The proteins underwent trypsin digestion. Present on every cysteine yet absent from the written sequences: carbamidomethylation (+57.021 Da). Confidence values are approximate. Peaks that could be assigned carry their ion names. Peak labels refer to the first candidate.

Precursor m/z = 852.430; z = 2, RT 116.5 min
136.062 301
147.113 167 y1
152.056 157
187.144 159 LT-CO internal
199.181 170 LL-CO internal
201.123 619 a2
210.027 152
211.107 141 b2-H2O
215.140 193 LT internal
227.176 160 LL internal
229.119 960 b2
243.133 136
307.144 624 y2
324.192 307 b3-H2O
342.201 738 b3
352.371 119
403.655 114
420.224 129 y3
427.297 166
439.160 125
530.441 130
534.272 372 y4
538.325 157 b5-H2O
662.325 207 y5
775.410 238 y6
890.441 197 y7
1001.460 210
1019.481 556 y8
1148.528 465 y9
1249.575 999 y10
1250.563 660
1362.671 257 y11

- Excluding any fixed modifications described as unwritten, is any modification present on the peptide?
  The answer is no.

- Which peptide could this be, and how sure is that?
  EVLLTEEDIQNICK - firm

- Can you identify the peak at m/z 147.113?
  The peak at m/z 147.113 comes from y1, that is, the last residue (K), charge 1+.

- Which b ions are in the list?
  b2 and b3.

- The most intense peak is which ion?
  For m/z 1249.575, the assignment is y10: the last 10 residues (TEEDIQNICK), charge 1+.